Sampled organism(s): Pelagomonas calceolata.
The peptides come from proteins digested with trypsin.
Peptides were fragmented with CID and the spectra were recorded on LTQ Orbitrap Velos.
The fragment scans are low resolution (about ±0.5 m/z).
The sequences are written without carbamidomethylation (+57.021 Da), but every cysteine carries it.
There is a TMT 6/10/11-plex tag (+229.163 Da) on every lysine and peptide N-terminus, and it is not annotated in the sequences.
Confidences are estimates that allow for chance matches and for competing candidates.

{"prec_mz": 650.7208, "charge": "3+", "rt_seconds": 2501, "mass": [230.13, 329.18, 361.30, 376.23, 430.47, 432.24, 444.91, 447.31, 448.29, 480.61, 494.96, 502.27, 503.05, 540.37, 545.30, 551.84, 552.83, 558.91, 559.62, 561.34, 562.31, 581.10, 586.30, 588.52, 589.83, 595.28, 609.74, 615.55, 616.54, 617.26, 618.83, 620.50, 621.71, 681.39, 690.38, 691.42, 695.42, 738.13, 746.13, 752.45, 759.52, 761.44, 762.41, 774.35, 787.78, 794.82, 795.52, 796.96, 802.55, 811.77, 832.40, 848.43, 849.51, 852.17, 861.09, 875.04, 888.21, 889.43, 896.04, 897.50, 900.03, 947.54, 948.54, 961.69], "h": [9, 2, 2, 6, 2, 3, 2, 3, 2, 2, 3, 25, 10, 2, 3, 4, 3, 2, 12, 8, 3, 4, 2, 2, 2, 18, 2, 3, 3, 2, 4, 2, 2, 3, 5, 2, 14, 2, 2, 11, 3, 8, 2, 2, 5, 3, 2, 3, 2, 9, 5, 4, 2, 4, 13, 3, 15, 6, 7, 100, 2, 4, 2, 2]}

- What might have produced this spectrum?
  VTTKDVSAENAK (0.99)

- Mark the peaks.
  376.23 y1 | 447.31 y2 | 561.34 y3 | 690.38 y4 | 761.44 y5 | 848.43 y6 | 947.54 y7 | 811.77 y11^2+ | 329.18 b1 | 502.27 b5^2+ | 551.84 b6^2+ | 595.28 b7^2+ | 695.42 b9^2+ | 562.31 y3 M+1 | 691.42 y4 M+1 | 762.41 y5 M+1 | 849.51 y6 M+1 | 948.54 y7 M+1